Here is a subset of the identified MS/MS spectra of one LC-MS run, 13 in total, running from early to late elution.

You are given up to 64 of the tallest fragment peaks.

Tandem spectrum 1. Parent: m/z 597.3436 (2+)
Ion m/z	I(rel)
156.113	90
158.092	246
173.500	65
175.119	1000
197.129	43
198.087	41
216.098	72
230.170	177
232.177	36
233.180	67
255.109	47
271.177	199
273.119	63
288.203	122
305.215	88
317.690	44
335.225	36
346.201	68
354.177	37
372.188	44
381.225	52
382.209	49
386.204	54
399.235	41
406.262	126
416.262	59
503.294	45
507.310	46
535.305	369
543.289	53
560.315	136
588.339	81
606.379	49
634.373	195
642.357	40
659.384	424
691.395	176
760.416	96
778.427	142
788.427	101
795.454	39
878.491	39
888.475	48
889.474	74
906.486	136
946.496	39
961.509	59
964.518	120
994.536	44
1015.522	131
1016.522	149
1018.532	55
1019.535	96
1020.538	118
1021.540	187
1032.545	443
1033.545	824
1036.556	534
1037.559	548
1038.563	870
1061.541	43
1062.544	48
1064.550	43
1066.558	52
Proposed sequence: (tmtpro)-TEVGSQLR [99%]
Interpreted peaks: 175.12 is y1+; 288.20 is y2+; 416.26 is y3+; 503.29 is y4+; 560.32 is y5+; 659.38 is y6+; 788.43 is y7+; 406.26 is b1+; 535.31 is b2+; 634.37 is b3+; 691.40 is b4+; 778.43 is b5+; 906.49 is b6+; 158.09 is y1-NH3+; 271.18 is y2-NH3+; 399.24 is y3-NH3+; 543.29 is y5-NH3+; 642.36 is y6-NH3+; 386.20 is y7-NH3++; 760.42 is b5-H2O+; 888.48 is b6-H2O+; 507.31 is a2+; 606.38 is a3+; 878.49 is a6+; 588.34 is parent-H2O++; 198.09 is internal SQ-H2O; 216.10 is internal SQ; 255.11 is internal GSQ-H2O; 273.12 is internal GSQ; 372.19 is internal VGSQ; 305.22 is intact tag

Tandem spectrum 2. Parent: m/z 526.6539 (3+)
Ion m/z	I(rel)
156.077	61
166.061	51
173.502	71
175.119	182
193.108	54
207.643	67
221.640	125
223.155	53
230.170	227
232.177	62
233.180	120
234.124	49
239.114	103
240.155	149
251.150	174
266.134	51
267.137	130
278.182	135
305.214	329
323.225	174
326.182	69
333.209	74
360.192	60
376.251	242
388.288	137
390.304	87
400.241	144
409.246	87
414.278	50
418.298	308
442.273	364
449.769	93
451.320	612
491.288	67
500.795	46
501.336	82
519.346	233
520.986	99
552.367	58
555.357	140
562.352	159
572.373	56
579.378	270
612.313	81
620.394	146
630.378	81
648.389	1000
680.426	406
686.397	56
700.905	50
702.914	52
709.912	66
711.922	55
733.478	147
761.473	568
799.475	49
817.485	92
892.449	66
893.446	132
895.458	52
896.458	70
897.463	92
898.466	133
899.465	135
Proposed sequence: (tmtpro)-LTELHTQK(tmtpro) [99%]
Interpreted peaks: 451.32 is y1+; 579.38 is y2+; 680.43 is y3+; 817.49 is y4+; 409.25 is y4++; 418.30 is b1+; 519.35 is b2+; 648.39 is b3+; 761.47 is b4+; 449.77 is b5++; 562.35 is y2-NH3+; 799.48 is y4-H2O+; 400.24 is y4-H2O++; 501.34 is b2-H2O+; 630.38 is b3-H2O+; 491.29 is b6-H2O++; 390.30 is a1+; 620.39 is a3+; 733.48 is a4+; 223.16 is internal LH-CO; 239.11 is internal HT; 251.15 is internal LH; 305.21 is intact tag

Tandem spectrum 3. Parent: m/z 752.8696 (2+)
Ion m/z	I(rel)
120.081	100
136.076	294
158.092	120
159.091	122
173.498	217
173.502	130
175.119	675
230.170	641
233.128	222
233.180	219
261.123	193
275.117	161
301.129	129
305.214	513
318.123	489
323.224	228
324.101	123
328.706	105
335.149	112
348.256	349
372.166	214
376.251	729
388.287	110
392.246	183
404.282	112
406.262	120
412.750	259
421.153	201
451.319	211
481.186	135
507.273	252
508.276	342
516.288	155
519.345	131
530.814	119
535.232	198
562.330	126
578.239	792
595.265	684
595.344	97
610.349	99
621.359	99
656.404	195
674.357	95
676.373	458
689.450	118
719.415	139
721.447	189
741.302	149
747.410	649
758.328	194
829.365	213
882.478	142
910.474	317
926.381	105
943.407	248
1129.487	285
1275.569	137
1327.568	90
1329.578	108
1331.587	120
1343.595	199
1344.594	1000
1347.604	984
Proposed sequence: (tmtpro)-AWNAYPYC(cam)R [99%]
Interpreted peaks: 175.12 is y1+; 335.15 is y2+; 595.27 is y4+; 758.33 is y5+; 829.37 is y6+; 943.41 is y7+; 1129.49 is y8+; 376.25 is b1+; 562.33 is b2+; 676.37 is b3+; 747.41 is b4+; 910.47 is b5+; 158.09 is y1-NH3+; 318.12 is y2-NH3+; 481.19 is y3-NH3+; 578.24 is y4-NH3+; 741.30 is y5-NH3+; 926.38 is y7-NH3+; 348.26 is a1+; 719.42 is a4+; 882.48 is a5+; 233.13 is internal YP-CO; 261.12 is internal YP; 301.13 is internal WN; 324.10 is internal YC(cam); 372.17 is internal WNA; 421.15 is internal PYC(cam); 535.23 is internal WNAY; 136.08 is Imm-Y; 159.09 is Imm-W; 305.21 is intact tag

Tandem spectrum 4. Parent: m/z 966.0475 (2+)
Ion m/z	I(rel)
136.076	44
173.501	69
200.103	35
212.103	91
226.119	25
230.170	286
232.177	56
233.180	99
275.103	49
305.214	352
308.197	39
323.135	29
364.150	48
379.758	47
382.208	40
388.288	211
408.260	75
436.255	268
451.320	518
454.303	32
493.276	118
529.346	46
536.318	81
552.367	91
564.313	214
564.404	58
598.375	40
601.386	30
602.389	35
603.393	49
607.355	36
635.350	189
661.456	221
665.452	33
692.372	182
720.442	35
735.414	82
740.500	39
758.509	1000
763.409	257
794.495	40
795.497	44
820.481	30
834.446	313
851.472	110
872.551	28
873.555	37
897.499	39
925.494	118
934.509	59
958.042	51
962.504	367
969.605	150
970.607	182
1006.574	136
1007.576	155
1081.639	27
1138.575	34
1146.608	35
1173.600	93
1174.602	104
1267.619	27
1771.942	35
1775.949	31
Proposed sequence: (tmtpro)-MGAAGAAQPNPPLK(tmtpro) [90%]
Interpreted peaks: 451.32 is y1+; 564.40 is y2+; 661.46 is y3+; 758.51 is y4+; 872.55 is y5+; 969.61 is y6+; 436.26 is b1+; 493.28 is b2+; 564.31 is b3+; 635.35 is b4+; 692.37 is b5+; 763.41 is b6+; 834.45 is b7+; 962.50 is b8+; 1173.60 is b10+; 740.50 is y4-H2O+; 408.26 is a1+; 536.32 is a3+; 607.36 is a4+; 735.41 is a6+; 934.51 is a8+; 200.10 is internal AQ; 212.10 is internal PN; 226.12 is internal QP; 308.20 is internal PPL; 305.21 is intact tag; 970.61 is y6+ 13C; 1174.60 is b10+ 13C

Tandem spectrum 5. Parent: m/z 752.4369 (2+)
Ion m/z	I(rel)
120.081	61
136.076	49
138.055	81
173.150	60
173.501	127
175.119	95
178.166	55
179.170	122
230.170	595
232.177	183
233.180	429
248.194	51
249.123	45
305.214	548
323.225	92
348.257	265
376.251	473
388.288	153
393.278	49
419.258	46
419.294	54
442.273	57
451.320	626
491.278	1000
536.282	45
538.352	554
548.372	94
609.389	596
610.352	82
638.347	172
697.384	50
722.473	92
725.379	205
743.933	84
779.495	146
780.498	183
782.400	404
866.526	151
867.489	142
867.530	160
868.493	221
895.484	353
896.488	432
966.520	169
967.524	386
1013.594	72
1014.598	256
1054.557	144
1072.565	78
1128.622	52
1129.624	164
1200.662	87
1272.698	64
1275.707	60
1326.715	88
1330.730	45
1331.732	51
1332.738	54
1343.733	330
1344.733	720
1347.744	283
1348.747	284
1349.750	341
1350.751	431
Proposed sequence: (tmtpro)-ADFSGIASK(tmtpro) [99%]
Interpreted peaks: 451.32 is y1+; 538.35 is y2+; 609.39 is y3+; 722.47 is y4+; 779.50 is y5+; 866.53 is y6+; 1013.59 is y7+; 1128.62 is y8+; 376.25 is b1+; 491.28 is b2+; 638.35 is b3+; 725.38 is b4+; 782.40 is b5+; 895.48 is b6+; 966.52 is b7+; 348.26 is a1+; 610.35 is a3+; 697.38 is a4+; 867.49 is a6+; 120.08 is Imm-F; 305.21 is intact tag; 867.53 is y6+ 13C

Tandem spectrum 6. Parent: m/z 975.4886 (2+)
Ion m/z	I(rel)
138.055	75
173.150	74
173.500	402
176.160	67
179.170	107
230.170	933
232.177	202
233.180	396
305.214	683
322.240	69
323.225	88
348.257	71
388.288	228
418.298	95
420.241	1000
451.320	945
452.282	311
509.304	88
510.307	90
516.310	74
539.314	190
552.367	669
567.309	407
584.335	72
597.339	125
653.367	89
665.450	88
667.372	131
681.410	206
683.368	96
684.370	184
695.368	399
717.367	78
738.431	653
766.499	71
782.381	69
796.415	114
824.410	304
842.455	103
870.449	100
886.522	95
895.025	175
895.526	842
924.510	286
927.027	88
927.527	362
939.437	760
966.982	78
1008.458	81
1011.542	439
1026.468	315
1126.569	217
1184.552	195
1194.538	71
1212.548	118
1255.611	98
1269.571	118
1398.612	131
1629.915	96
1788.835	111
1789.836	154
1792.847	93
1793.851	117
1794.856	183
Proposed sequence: (tmtpro)-DFQEDSWGETK(tmtpro) [99%]
Interpreted peaks: 451.32 is y1+; 552.37 is y2+; 681.41 is y3+; 738.43 is y4+; 924.51 is y5+; 1011.54 is y6+; 1126.57 is y7+; 1255.61 is y8+; 420.24 is b1+; 567.31 is b2+; 695.37 is b3+; 824.41 is b4+; 939.44 is b5+; 1026.47 is b6+; 1212.55 is b7+; 1269.57 is b8+; 1398.61 is b9+; 1008.46 is b6-H2O+; 1194.54 is b7-H2O+; 539.31 is a2+; 667.37 is a3+; 796.42 is a4+; 1184.55 is a7+; 966.98 is parent-NH3++; 305.21 is intact tag

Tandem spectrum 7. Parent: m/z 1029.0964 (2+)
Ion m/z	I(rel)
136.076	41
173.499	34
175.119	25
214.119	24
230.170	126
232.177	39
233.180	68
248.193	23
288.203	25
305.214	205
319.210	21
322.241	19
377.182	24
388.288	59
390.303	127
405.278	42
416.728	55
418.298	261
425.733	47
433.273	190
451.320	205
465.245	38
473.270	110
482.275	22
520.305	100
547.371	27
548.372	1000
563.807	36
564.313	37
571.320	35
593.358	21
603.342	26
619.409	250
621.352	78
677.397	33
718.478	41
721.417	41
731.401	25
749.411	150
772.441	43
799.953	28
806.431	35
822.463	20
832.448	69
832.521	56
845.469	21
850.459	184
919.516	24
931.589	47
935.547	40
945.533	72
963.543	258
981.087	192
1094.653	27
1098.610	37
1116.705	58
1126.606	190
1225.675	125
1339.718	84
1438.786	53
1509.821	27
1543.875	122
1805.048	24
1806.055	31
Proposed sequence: (tmtpro)-QSTQTLYVNVAPK(tmtpro) [99%]
Interpreted peaks: 451.32 is y1+; 548.37 is y2+; 619.41 is y3+; 718.48 is y4+; 832.52 is y5+; 931.59 is y6+; 1094.65 is y7+; 433.27 is b1+; 520.31 is b2+; 621.35 is b3+; 749.41 is b4+; 850.46 is b5+; 963.54 is b6+; 1126.61 is b7+; 1225.68 is b8+; 1339.72 is b9+; 1438.79 is b10+; 1509.82 is b11+; 603.34 is b3-H2O+; 731.40 is b4-H2O+; 832.45 is b5-H2O+; 945.53 is b6-H2O+; 405.28 is a1+; 593.36 is a3+; 721.42 is a4+; 822.46 is a5+; 935.55 is a6+; 1098.61 is a7+; 214.12 is internal VN; 377.18 is internal YVN; 136.08 is Imm-Y; 305.21 is intact tag

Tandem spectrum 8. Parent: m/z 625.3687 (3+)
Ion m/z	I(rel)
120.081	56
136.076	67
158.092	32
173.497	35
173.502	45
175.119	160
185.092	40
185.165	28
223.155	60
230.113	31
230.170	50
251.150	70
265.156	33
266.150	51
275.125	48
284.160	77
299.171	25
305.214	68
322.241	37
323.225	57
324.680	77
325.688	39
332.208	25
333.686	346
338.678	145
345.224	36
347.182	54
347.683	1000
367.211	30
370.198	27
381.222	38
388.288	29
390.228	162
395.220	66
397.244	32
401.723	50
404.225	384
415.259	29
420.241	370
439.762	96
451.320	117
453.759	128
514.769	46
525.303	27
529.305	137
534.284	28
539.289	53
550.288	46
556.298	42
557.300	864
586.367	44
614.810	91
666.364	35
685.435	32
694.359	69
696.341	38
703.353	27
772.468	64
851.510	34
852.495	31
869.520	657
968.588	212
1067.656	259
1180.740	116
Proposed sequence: (tmtpro)-DHHLVVPSVLQGLR [99%]
Interpreted peaks: 175.12 is y1+; 345.22 is y3+; 586.37 is y5+; 685.44 is y6+; 772.47 is y7+; 869.52 is y8+; 968.59 is y9+; 1067.66 is y10+; 1180.74 is y11+; 420.24 is b1+; 557.30 is b2+; 694.36 is b3+; 347.68 is b3++; 404.23 is b4++; 453.76 is b5++; 158.09 is y1-NH3+; 851.51 is y8-H2O+; 852.50 is y8-NH3+; 539.29 is b2-H2O+; 338.68 is b3-H2O++; 395.22 is b4-H2O++; 529.31 is a2+; 666.36 is a3+; 185.09 is internal PS; 223.16 is internal HL-CO; 251.15 is internal HL; 266.15 is internal VPS-H2O; 275.13 is internal HH; 284.16 is internal VPS; 299.17 is internal LQG; 397.24 is internal PSVL; 525.30 is internal PSVLQ; 305.21 is intact tag

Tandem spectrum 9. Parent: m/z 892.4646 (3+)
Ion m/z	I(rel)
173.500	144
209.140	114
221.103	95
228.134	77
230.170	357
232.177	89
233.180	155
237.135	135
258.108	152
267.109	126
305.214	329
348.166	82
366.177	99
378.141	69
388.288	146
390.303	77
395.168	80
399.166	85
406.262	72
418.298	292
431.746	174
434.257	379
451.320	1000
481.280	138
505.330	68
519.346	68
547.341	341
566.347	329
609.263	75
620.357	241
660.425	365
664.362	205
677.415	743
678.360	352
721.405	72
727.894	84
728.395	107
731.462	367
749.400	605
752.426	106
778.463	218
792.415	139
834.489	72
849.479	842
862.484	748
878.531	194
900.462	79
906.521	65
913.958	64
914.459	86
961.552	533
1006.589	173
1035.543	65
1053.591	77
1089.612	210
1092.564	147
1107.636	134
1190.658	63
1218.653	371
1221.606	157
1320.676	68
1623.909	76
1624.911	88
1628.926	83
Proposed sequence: (tmtpro)-LSDELVQEHVEGGEPWDK(tmtpro) [99%]
Interpreted peaks: 451.32 is y1+; 566.35 is y2+; 752.43 is y3+; 849.48 is y4+; 1035.54 is y6+; 1092.56 is y7+; 1221.61 is y8+; 1320.68 is y9+; 418.30 is b1+; 505.33 is b2+; 620.36 is b3+; 749.40 is b4+; 862.48 is b5+; 961.55 is b6+; 1089.61 is b7+; 1218.65 is b8+; 678.36 is b9++; 727.89 is b10++; 792.42 is b11++; 913.96 is b14++; 390.30 is a1+; 721.41 is a4+; 834.49 is a5+; 1190.66 is a8+; 209.14 is internal HV-CO; 228.13 is internal VQ; 237.14 is internal HV; 258.11 is internal QE; 267.11 is internal EH; 348.17 is internal EHV-H2O; 366.18 is internal EHV; 395.17 is internal QEH; 399.17 is internal PWD; 305.21 is intact tag; 728.40 is b10++ 13C; 914.46 is b14++ 13C
Probably mixed in: (tmtpro)-ELLAFQTPEK(tmtpro), charge 2, m/z 892.53; its peaks: 547.34 is b2+; 660.43 is b3+; 677.42 is y3+; 731.46 is b4+; 778.46 is y4+; 878.53 is b5+; 906.52 is y5+; 1006.59 is b6+; 1053.59 is y6+; 1107.64 is b7+

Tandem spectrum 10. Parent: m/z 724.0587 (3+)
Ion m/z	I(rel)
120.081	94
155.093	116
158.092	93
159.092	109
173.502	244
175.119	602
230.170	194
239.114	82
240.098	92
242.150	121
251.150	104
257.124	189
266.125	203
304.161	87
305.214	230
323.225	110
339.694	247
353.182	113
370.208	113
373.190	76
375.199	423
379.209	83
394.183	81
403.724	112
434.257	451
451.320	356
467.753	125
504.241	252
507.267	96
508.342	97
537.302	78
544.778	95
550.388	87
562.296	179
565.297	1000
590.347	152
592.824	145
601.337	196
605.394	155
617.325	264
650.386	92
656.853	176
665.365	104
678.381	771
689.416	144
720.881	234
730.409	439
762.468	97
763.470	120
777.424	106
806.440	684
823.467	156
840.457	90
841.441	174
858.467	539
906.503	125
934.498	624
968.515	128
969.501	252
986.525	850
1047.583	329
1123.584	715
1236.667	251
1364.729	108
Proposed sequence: (tmtpro)-EMLQQLHQQLLEAER [99%]
Interpreted peaks: 175.12 is y1+; 304.16 is y2+; 375.20 is y3+; 504.24 is y4+; 617.33 is y5+; 730.41 is y6+; 858.47 is y7+; 986.53 is y8+; 1123.58 is y9+; 562.30 is y9++; 1236.67 is y10+; 1364.73 is y11+; 434.26 is b1+; 565.30 is b2+; 678.38 is b3+; 806.44 is b4+; 934.50 is b5+; 1047.58 is b6+; 592.82 is b7++; 656.85 is b8++; 720.88 is b9++; 777.42 is b10++; 158.09 is y1-NH3+; 840.46 is y7-H2O+; 841.44 is y7-NH3+; 968.52 is y8-H2O+; 969.50 is y8-NH3+; 537.30 is a2+; 650.39 is a3+; 906.50 is a5+; 242.15 is internal LQ; 251.15 is internal LH; 257.12 is internal QQ; 266.13 is internal HQ; 370.21 is internal LQQ; 373.19 is internal MLQ; 379.21 is internal QLH; 394.18 is internal HQQ; 507.27 is internal QQLH; 305.21 is intact tag

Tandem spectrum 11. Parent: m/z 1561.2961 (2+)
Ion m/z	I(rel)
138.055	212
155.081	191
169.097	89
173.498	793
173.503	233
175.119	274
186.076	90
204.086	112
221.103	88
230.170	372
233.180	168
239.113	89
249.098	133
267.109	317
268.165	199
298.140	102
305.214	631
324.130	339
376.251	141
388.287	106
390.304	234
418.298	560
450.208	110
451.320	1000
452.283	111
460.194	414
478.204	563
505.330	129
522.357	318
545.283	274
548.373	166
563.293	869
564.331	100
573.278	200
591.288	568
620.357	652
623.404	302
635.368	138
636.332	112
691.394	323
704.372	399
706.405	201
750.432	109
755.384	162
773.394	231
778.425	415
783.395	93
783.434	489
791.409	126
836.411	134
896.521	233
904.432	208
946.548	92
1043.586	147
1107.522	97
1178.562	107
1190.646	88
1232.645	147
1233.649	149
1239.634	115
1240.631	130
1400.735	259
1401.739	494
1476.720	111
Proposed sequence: (tmtpro)-LSDASPVEDEQFVPAPLSVAETSSSVR [90%]
Interpreted peaks: 175.12 is y1+; 636.33 is y6+; 836.41 is y8+; 1232.65 is y12+; 1400.74 is y14+; 418.30 is b1+; 505.33 is b2+; 620.36 is b3+; 691.39 is b4+; 778.43 is b5+; 390.30 is a1+; 750.43 is a5+; 305.21 is intact tag; 1233.65 is y12+ 13C

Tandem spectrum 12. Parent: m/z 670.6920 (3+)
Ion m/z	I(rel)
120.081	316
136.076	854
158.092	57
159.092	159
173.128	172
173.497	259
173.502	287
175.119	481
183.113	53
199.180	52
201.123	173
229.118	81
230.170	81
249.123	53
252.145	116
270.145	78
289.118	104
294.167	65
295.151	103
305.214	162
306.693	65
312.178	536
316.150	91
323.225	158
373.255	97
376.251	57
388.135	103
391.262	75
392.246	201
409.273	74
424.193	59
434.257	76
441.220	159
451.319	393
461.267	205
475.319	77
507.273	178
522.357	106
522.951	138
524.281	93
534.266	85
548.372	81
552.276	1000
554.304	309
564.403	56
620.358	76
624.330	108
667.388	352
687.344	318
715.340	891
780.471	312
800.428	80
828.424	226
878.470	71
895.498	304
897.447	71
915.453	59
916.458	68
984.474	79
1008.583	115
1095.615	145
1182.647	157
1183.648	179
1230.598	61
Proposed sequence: (tmtpro)-SC(cam)YLSSLDLLLEHR [99%]
Interpreted peaks: 175.12 is y1+; 312.18 is y2+; 441.22 is y3+; 554.30 is y4+; 667.39 is y5+; 780.47 is y6+; 895.50 is y7+; 1008.58 is y8+; 1095.62 is y9+; 1182.65 is y10+; 392.25 is b1+; 552.28 is b2+; 715.34 is b3+; 828.42 is b4+; 915.45 is b5+; 1230.60 is b8+; 158.09 is y1-NH3+; 294.17 is y2-H2O+; 295.15 is y2-NH3+; 424.19 is y3-NH3+; 878.47 is y7-NH3+; 534.27 is b2-H2O+; 897.45 is b5-H2O+; 984.47 is b6-H2O+; 524.28 is a2+; 687.34 is a3+; 800.43 is a4+; 173.13 is internal LS-CO; 183.11 is internal LS-H2O; 201.12 is internal LS; 229.12 is internal LD; 316.15 is internal SLD; 136.08 is Imm-Y; 305.21 is intact tag; 916.46 is b5+ 13C; 1183.65 is y10+ 13C

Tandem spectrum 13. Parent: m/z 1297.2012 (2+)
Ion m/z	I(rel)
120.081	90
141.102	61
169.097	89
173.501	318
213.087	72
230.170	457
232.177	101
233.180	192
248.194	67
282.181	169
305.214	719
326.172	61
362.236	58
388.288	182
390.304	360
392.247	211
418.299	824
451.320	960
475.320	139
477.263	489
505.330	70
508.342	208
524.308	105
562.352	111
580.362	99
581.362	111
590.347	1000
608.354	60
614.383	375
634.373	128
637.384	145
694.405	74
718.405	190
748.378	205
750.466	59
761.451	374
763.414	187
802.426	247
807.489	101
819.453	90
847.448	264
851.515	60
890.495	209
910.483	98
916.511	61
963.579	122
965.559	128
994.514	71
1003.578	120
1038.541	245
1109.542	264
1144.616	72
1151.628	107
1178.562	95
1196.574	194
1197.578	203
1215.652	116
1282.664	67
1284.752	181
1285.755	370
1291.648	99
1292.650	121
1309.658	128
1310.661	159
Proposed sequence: (tmtpro)-IGDQEFDSLPALLEFYK(tmtpro) [99%]
Interpreted peaks: 451.32 is y1+; 614.38 is y2+; 761.45 is y3+; 890.50 is y4+; 1003.58 is y5+; 1284.75 is y8+; 418.30 is b1+; 475.32 is b2+; 590.35 is b3+; 718.41 is b4+; 847.45 is b5+; 994.51 is b6+; 1109.54 is b7+; 1196.57 is b8+; 1309.66 is b9+; 1178.56 is b8-H2O+; 1291.65 is b9-H2O+; 390.30 is a1+; 562.35 is a3+; 819.45 is a5+; 141.10 is internal PA-CO; 169.10 is internal PA; 282.18 is internal LPA; 524.31 is internal PALLE; 120.08 is Imm-F; 305.21 is intact tag; 1197.58 is b8+ 13C; 1292.65 is b9-H2O+ 13C; 1310.66 is b9+ 13C

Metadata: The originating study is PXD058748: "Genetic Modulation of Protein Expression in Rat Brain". The material is from Rattus norvegicus. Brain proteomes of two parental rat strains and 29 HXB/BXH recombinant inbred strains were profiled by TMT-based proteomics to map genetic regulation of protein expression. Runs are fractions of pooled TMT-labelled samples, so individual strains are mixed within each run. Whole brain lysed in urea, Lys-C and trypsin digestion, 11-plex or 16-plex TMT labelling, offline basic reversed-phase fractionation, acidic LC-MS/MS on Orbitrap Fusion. The protein sample was treated with trypsin for digestion. Measured on Orbitrap Fusion (HCD).